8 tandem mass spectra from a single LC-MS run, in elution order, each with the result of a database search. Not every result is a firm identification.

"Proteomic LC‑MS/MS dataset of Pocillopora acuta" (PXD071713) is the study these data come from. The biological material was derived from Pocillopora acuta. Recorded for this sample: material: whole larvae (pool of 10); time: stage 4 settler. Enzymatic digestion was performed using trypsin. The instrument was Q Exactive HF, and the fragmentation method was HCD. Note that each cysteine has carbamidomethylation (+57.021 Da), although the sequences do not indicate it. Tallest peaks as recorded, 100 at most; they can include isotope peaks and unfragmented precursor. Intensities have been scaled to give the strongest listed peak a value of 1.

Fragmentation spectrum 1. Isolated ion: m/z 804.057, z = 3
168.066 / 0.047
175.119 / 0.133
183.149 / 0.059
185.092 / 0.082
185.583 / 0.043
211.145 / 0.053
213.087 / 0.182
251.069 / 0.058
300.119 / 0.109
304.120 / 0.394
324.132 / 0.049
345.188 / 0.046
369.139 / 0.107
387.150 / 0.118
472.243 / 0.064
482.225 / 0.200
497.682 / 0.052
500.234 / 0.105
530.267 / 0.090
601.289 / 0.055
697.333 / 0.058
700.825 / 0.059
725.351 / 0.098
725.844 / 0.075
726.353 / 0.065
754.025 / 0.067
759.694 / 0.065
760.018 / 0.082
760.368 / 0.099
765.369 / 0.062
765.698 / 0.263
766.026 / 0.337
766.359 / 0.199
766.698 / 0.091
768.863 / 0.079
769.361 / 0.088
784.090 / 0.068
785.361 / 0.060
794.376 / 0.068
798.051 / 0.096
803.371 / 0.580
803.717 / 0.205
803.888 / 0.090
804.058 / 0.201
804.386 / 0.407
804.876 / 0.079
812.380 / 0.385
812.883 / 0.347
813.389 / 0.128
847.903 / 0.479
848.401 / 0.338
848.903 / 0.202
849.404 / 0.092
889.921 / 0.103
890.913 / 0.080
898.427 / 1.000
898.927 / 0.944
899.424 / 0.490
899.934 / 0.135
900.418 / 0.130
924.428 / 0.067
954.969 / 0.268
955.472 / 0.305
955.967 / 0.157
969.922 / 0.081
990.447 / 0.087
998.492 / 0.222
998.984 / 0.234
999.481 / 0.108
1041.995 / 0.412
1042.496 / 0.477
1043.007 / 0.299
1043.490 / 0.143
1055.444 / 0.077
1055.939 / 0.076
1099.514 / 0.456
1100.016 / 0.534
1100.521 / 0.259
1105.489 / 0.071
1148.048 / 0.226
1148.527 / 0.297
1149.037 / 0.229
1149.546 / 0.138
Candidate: IPDSSITASSVYNSHYRPSNGR as its M+2 isotope (high)
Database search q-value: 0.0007 | Order taken from the database: V11-R17, P18-G21
Fragment matches:
175.12 → y1
530.27 → y5
725.35 → y12^2+
768.86 → y13^2+
812.38 → y14^2+
847.90 → y15^2+
898.43 → y16^2+
954.97 → y17^2+
998.49 → y18^2+
1042.00 → y19^2+
1099.51 → y20^2+
1148.05 → y21^2+
765.70 → y21^3+
211.15 → b2
500.23 → b5
889.92 → y16-NH3^2+
482.23 → b5-H2O
183.15 → a2
472.24 → a5
185.09 → PS internal
213.09 → PD internal
300.12 → PDS internal
387.15 → PDSS internal
766.03 → y21^3+ isotope
766.36 → y21^3+ 2nd isotope
766.70 → y21^3+ 3rd isotope
769.36 → y13^2+ isotope
812.88 → y14^2+ isotope
813.39 → y14^2+ 2nd isotope
848.40 → y15^2+ isotope
848.90 → y15^2+ 2nd isotope
849.40 → y15^2+ 3rd isotope
898.93 → y16^2+ isotope
899.42 → y16^2+ 2nd isotope
955.47 → y17^2+ isotope
955.97 → y17^2+ 2nd isotope
1042.50 → y19^2+ isotope
1043.01 → y19^2+ 2nd isotope
1100.02 → y20^2+ isotope
1100.52 → y20^2+ 2nd isotope

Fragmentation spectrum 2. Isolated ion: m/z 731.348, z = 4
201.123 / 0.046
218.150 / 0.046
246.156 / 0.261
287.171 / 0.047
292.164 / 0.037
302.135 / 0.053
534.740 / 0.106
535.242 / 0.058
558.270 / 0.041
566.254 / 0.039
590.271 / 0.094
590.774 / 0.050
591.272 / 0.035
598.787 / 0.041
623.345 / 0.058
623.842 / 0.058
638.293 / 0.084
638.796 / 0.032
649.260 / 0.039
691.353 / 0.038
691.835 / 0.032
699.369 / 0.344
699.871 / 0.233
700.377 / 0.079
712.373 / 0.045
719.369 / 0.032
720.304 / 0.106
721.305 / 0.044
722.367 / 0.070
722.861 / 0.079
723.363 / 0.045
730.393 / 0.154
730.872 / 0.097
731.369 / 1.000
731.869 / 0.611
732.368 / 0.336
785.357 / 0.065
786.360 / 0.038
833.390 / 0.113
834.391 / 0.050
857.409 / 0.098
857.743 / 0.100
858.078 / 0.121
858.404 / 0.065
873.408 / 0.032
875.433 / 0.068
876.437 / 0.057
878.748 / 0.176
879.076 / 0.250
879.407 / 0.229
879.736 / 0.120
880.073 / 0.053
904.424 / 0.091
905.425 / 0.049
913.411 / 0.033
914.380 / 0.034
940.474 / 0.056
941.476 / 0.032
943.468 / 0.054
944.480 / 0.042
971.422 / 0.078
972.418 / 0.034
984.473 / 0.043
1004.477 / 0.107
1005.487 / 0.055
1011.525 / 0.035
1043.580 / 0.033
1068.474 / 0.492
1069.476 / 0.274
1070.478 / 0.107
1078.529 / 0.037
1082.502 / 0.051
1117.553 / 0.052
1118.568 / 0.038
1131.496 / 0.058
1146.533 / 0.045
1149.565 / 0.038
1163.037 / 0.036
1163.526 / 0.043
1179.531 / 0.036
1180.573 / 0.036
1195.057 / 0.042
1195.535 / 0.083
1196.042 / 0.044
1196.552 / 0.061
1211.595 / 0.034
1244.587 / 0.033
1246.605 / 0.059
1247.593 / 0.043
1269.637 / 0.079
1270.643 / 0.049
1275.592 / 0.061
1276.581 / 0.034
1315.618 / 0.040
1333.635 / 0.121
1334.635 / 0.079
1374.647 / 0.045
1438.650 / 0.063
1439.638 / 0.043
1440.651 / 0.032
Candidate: TGKPICRPLFM[Oxidation]DEYKPGEFYNDAR as its M+2 isotope (fairly high)
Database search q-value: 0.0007 | Order taken from the database: T1-K3, P4-Y14, G17-E18, Y20-D22, A23-R24
Fragment matches:
246.16 → y2
638.29 → y5
785.36 → y6
971.42 → y8
1068.47 → y9
534.74 → y9^2+
598.79 → y10^2+
878.75 → y21^3+
287.17 → b3
1179.53 → y10-NH3
590.27 → y10-NH3^2+
535.24 → y9^2+ isotope
590.77 → y10-NH3^2+ isotope
591.27 → y10-NH3^2+ 2nd isotope
786.36 → y6 isotope
879.08 → y21^3+ isotope
879.41 → y21^3+ 2nd isotope
879.74 → y21^3+ 3rd isotope
972.42 → y8 isotope
1069.48 → y9 isotope
1070.48 → y9 2nd isotope

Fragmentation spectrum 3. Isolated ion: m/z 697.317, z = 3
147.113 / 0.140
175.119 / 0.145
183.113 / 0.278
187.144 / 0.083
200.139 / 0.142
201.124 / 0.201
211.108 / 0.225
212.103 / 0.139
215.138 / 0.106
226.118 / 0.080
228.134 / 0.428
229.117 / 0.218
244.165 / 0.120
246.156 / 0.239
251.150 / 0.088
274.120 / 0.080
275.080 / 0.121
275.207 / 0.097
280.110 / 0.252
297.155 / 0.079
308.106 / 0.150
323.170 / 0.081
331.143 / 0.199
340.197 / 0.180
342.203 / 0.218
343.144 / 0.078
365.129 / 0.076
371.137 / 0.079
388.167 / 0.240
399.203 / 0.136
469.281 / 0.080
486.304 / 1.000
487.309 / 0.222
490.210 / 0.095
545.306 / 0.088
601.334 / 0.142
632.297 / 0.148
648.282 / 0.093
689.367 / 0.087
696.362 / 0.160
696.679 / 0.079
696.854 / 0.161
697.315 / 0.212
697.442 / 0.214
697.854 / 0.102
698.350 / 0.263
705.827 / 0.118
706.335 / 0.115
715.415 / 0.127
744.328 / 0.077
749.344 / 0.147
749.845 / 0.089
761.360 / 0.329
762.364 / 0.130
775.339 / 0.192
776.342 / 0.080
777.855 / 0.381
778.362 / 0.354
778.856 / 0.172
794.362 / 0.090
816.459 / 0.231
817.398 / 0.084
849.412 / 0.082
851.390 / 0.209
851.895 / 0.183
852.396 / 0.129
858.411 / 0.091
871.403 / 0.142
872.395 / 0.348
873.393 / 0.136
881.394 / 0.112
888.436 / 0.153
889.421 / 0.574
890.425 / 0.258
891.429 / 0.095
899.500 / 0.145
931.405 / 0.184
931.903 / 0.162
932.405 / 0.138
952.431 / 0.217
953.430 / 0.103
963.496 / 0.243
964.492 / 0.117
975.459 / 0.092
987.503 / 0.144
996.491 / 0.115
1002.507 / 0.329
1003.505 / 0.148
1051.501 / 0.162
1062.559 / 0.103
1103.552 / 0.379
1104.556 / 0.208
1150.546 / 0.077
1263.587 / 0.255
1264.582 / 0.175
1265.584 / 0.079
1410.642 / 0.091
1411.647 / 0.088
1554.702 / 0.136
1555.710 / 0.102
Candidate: LNCFGSFCTIQCDPNKK as its M+1 isotope (high)
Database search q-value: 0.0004 | Order taken from the database: L1-N2, P14-N15
Fragment matches:
147.11 → y1
275.21 → y2
486.30 → y4
601.33 → y5
761.36 → y6
889.42 → y7
1002.51 → y8
1103.55 → y9
1263.59 → y10
632.30 → y10^2+
1410.64 → y11
705.83 → y11^2+
749.34 → y12^2+
1554.70 → y13
777.86 → y13^2+
851.39 → y14^2+
931.41 → y15^2+
228.13 → b2
388.17 → b3
469.28 → y4-NH3
744.33 → y6-NH3
871.40 → y7-H2O
872.40 → y7-NH3
211.11 → b2-NH3
371.14 → b3-NH3
200.14 → a2
187.14 → TI-CO internal
212.10 → PN internal
215.14 → TI internal
275.08 → NC internal
280.11 → CF-CO internal
308.11 → CF internal
340.20 → PNK internal
365.13 → CFG internal
487.31 → y4 isotope
706.34 → y11^2+ isotope
749.85 → y12^2+ isotope
762.36 → y6 isotope
778.36 → y13^2+ isotope
851.90 → y14^2+ isotope
852.40 → y14^2+ 2nd isotope
873.39 → y7-NH3 isotope
890.43 → y7 isotope
891.43 → y7 2nd isotope
931.90 → y15^2+ isotope
932.41 → y15^2+ 2nd isotope
1003.51 → y8 isotope
1104.56 → y9 isotope
1264.58 → y10 isotope
1265.58 → y10 2nd isotope
1411.65 → y11 isotope
1555.71 → y13 isotope

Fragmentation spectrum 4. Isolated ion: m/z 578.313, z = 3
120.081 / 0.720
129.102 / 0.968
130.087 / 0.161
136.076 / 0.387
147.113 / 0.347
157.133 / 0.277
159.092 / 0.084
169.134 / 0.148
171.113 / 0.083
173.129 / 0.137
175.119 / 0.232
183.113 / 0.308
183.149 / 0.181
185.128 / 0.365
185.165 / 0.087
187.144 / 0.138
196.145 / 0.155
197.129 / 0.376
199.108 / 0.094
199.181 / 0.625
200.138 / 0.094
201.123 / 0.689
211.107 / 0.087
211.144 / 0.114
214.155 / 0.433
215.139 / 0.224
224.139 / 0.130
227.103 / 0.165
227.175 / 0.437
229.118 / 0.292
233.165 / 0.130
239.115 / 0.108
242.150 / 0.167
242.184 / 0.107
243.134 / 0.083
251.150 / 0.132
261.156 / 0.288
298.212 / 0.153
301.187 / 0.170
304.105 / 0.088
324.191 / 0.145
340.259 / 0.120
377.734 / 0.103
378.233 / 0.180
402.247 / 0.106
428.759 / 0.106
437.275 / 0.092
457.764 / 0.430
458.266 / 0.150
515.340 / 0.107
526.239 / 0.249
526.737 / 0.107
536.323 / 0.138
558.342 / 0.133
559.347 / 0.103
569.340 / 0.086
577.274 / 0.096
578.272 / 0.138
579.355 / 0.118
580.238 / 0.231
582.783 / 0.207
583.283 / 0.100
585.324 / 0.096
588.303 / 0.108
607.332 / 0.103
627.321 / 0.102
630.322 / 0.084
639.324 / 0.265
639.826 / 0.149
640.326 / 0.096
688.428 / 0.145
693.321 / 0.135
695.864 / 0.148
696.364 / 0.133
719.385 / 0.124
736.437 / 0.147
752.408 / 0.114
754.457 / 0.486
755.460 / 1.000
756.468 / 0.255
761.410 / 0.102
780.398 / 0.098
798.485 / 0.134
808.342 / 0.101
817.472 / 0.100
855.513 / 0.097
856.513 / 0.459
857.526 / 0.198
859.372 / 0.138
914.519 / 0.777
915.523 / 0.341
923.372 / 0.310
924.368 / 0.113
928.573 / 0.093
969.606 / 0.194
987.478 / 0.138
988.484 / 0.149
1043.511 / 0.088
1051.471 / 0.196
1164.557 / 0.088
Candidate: EVLILLKDDLGM[Oxidation]DNK as its M+1 isotope (low) or EVLLLLKDDLGM[Oxidation]DNK as its M+1 isotope (low)
Fragment matches for the leading candidate:
147.11 → y1
261.16 → y2
580.24 → y5
693.32 → y6
808.34 → y7
923.37 → y8
1051.47 → y9
526.24 → y9^2+
1164.56 → y10
582.78 → y10^2+
639.32 → y11^2+
695.86 → y12^2+
752.41 → y13^2+
229.12 → b2
129.10 → y1-H2O
130.09 → y1-NH3
987.48 → y9-CH4SO
630.32 → y11-H2O^2+
211.11 → b2-H2O
324.19 → b3-H2O
437.28 → b4-H2O
201.12 → a2
340.26 → LIL internal
526.74 → y9^2+ isotope
583.28 → y10^2+ isotope
639.83 → y11^2+ isotope
640.33 → y11^2+ 2nd isotope
696.36 → y12^2+ isotope
924.37 → y8 isotope
988.48 → y9-CH4SO isotope

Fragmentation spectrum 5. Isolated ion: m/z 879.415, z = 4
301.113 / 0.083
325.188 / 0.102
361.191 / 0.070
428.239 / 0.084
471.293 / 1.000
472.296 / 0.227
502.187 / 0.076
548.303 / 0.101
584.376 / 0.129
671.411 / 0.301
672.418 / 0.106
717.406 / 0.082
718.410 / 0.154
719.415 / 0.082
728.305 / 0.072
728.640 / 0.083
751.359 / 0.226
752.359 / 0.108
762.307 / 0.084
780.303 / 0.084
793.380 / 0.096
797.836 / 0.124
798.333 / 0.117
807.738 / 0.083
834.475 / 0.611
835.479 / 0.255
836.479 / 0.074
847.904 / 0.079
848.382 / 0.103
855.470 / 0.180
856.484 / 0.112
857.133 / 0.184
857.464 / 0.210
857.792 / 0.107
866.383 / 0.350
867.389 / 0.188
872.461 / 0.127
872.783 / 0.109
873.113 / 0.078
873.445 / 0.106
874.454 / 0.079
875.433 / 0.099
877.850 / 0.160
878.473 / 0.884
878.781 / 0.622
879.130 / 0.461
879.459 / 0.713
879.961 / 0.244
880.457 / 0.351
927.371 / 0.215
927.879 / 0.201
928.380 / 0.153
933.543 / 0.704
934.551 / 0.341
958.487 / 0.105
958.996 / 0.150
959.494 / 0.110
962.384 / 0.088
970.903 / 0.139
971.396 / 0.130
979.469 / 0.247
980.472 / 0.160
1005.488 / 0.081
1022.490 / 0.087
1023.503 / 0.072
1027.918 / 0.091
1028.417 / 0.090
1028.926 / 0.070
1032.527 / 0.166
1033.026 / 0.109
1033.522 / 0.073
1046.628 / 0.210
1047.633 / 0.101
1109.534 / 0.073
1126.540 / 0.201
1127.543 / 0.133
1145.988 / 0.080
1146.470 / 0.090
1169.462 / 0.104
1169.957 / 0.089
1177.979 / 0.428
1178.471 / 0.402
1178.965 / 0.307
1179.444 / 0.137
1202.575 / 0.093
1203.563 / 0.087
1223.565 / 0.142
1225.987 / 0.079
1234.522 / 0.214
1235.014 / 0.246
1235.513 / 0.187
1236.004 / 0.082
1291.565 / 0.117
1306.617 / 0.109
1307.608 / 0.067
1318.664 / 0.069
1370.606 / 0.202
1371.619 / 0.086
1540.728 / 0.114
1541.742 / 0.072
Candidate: SKNDDSGM[Oxidation]VYHCLACVSNQGDLIVYSIPNLK as its M+1 isotope (fairly high)
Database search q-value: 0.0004 | Order taken from the database: S1-A14, C15-S17, G20-D21, P28-K31
Fragment matches:
471.29 → y4
584.38 → y5
671.41 → y6
834.48 → y7
933.54 → y8
1046.63 → y9
797.84 → b14^2+
970.90 → b17^2+
1027.92 → b18^2+
728.31 → b19^3+
1177.98 → b21^2+
1234.52 → b22^2+
962.38 → b17-NH3^2+
1169.46 → b21-NH3^2+
301.11 → QGD internal
325.19 → IPN internal
472.30 → y4 isotope
672.42 → y6 isotope
728.64 → b19^3+ isotope
798.33 → b14^2+ isotope
835.48 → y7 isotope
836.48 → y7 2nd isotope
934.55 → y8 isotope
971.40 → b17^2+ isotope
1028.42 → b18^2+ isotope
1028.93 → b18^2+ 2nd isotope
1047.63 → y9 isotope
1169.96 → b21-NH3^2+ isotope
1178.47 → b21^2+ isotope
1178.97 → b21^2+ 2nd isotope
1235.01 → b22^2+ isotope
1235.51 → b22^2+ 2nd isotope
1236.00 → b22^2+ 3rd isotope

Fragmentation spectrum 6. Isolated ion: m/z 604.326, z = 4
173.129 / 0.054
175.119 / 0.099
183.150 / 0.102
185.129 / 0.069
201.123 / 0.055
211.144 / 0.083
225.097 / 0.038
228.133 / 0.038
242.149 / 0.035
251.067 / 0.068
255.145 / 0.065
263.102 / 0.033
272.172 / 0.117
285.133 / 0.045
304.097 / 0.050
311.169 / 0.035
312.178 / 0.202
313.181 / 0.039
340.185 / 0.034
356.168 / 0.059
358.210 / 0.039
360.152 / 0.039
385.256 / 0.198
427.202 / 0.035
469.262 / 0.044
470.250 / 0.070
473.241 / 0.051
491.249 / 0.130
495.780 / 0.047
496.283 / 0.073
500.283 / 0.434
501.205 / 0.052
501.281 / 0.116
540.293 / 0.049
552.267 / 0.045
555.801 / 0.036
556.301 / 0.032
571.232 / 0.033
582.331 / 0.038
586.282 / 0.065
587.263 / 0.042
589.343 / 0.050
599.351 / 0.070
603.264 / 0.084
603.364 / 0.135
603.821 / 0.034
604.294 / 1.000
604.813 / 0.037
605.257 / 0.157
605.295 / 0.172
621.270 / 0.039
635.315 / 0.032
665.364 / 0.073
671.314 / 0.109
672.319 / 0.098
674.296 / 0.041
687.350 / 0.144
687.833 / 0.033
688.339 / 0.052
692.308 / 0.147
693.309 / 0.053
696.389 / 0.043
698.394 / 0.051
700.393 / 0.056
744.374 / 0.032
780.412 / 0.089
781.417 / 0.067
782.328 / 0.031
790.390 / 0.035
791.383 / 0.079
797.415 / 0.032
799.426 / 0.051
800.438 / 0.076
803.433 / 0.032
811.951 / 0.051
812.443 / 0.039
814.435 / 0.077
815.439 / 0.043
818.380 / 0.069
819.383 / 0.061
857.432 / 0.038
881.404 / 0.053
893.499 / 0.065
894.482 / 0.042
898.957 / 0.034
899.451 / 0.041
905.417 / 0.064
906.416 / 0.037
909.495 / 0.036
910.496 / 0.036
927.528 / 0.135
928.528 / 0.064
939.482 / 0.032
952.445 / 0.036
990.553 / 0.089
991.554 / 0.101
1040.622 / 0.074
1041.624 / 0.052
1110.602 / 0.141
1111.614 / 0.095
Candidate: LAIQNFQDMLKPGGVLFIDHR as its M+2 isotope (low) or LAIQN[Deamidated]FQDMLKPGGVLFIDHR as its M+1 isotope (very low)
Fragment matches for the leading candidate:
175.12 → y1
312.18 → y2
427.20 → y3
540.29 → y4
687.35 → y5
800.44 → y6
1110.60 → y10
555.80 → y10^2+
799.43 → y14^2+
185.13 → b2
470.25 → y8-NH3^2+
797.42 → b7-H2O
603.82 → parent^4+
313.18 → y2 isotope
556.30 → y10^2+ isotope
1111.61 → y10 isotope

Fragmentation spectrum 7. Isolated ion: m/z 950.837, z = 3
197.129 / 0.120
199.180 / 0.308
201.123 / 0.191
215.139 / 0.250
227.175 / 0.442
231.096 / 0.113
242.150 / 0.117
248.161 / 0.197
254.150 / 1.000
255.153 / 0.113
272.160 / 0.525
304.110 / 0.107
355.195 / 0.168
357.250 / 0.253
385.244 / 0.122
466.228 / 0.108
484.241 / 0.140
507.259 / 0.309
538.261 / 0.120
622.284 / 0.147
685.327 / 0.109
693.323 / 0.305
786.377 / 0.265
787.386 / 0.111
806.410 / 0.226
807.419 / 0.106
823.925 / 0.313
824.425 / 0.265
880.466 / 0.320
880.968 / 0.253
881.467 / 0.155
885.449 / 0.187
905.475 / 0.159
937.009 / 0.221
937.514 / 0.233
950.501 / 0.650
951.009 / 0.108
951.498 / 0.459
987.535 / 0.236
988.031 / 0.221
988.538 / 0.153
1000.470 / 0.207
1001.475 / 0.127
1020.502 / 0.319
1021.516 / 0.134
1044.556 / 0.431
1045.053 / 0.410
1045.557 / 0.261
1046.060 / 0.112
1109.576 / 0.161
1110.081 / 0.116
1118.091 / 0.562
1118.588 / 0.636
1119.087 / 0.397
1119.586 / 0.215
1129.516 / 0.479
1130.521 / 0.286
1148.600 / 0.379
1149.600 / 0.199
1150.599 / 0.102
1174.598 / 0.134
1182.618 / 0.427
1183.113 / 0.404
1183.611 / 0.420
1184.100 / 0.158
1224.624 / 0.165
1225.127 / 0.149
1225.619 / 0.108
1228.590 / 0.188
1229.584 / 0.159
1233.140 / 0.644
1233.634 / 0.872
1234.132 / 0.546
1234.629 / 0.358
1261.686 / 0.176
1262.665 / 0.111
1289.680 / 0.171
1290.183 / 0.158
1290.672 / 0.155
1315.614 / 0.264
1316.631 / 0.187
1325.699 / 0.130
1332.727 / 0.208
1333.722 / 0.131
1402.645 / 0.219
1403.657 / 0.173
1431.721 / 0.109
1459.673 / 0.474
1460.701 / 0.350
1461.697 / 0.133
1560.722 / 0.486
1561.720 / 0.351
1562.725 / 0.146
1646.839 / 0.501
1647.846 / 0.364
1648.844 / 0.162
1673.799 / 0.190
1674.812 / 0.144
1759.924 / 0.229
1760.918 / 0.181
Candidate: LSALTEFNTLLGEQAIKDVIADCVTK as its M+1 isotope (high)
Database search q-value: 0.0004 | Order taken from the database: L1-S2, G12-Q14, C23-V24, T25-K26
Fragment matches:
248.16 → y2
507.26 → y4
622.28 → y5
693.32 → y6
806.41 → y7
905.48 → y8
1020.50 → y9
1148.60 → y10
1261.69 → y11
1332.73 → y12
1646.84 → y15
823.93 → y15^2+
1759.92 → y16
880.47 → y16^2+
937.01 → y17^2+
987.54 → y18^2+
1044.56 → y19^2+
1118.09 → y20^2+
1182.62 → y21^2+
1233.14 → y22^2+
1289.68 → y23^2+
201.12 → b2
272.16 → b3
385.24 → b4
1109.58 → y20-NH3^2+
1224.62 → y22-NH3^2+
254.15 → b3-H2O
357.25 → a4
950.50 → parent^3+
197.13 → LT-H2O internal
199.18 → LL-CO internal
215.14 → LT internal
227.18 → LL internal
231.10 → TE internal
255.15 → b3-H2O isotope
807.42 → y7 isotope
824.43 → y15^2+ isotope
880.97 → y16^2+ isotope
881.47 → y16^2+ 2nd isotope
937.51 → y17^2+ isotope
988.03 → y18^2+ isotope
988.54 → y18^2+ 2nd isotope
1045.05 → y19^2+ isotope
1045.56 → y19^2+ 2nd isotope
1046.06 → y19^2+ 3rd isotope
1110.08 → y20-NH3^2+ isotope
1118.59 → y20^2+ isotope
1119.09 → y20^2+ 2nd isotope
1119.59 → y20^2+ 3rd isotope
1149.60 → y10 isotope
1150.60 → y10 2nd isotope
1183.11 → y21^2+ isotope
1183.61 → y21^2+ 2nd isotope
1225.13 → y22-NH3^2+ isotope
1225.62 → y22-NH3^2+ 2nd isotope
1233.63 → y22^2+ isotope
1234.13 → y22^2+ 2nd isotope
1234.63 → y22^2+ 3rd isotope
1290.18 → y23^2+ isotope
1333.72 → y12 isotope
1647.85 → y15 isotope
1648.84 → y15 2nd isotope
1760.92 → y16 isotope

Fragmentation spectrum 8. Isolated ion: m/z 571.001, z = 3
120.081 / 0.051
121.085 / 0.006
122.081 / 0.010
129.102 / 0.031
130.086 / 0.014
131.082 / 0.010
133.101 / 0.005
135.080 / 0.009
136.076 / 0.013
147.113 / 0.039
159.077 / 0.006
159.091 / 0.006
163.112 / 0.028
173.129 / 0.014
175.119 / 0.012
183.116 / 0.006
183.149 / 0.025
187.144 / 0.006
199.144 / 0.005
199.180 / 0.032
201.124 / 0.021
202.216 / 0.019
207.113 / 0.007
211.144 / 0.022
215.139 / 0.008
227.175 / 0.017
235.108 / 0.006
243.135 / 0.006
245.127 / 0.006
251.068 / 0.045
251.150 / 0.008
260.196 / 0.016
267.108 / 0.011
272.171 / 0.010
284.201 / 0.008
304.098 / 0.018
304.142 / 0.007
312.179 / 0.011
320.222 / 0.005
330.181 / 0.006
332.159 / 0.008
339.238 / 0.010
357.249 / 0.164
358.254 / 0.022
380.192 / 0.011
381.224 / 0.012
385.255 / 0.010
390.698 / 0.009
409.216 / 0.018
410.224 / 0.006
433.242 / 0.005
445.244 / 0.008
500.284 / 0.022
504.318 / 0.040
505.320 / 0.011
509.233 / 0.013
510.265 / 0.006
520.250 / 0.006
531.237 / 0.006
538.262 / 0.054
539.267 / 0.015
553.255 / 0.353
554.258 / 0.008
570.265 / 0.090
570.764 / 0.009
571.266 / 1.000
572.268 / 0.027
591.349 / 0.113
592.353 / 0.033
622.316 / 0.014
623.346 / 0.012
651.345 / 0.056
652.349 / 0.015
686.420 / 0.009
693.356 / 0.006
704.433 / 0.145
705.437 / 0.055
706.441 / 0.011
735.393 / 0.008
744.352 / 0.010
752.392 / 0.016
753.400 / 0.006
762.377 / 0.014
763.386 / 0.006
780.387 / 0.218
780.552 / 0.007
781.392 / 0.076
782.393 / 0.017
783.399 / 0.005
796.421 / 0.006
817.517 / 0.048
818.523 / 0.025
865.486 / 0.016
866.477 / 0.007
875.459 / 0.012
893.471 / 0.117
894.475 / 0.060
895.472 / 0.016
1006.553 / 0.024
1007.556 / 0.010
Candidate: SALHELEIILSFPLK as its M+1 isotope (high)
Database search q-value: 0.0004 | Order taken from the database: S1-A2, L3-H4
Fragment matches:
147.11 → y1
260.20 → y2
357.25 → y3
504.32 → y4
591.35 → y5
704.43 → y6
817.52 → y7
159.08 → b2
409.22 → b4
538.26 → b5
651.35 → b6
780.39 → b7
390.70 → b7^2+
893.47 → b8
1006.55 → b9
129.10 → y1-H2O
130.09 → y1-NH3
339.24 → y3-H2O
686.42 → y6-H2O
520.25 → b5-H2O
762.38 → b7-H2O
875.46 → b8-H2O
131.08 → a2
381.22 → a4
510.27 → a5
623.35 → a6
752.39 → a7
173.13 → LS-CO internal
183.15 → PL-CO internal
199.18 → II-CO internal
201.12 → LS internal
207.11 → SF-CO internal
211.14 → PL internal
215.14 → EL-CO internal
227.18 → II internal
235.11 → SF internal
243.14 → EL internal
245.13 → FP internal
251.15 → LH internal
267.11 → HE internal
332.16 → SFP internal
380.19 → LHE internal
445.24 → LSFP internal
509.23 → HELE internal
120.08 → F immonium
121.09 → F immonium isotope
358.25 → y3 isotope
505.32 → y4 isotope
539.27 → b5 isotope
592.35 → y5 isotope
652.35 → b6 isotope
705.44 → y6 isotope
706.44 → y6 2nd isotope
753.40 → a7 isotope
763.39 → b7-H2O isotope
781.39 → b7 isotope
782.39 → b7 2nd isotope
783.40 → b7 3rd isotope
818.52 → y7 isotope
894.48 → b8 isotope
895.47 → b8 2nd isotope
1007.56 → b9 isotope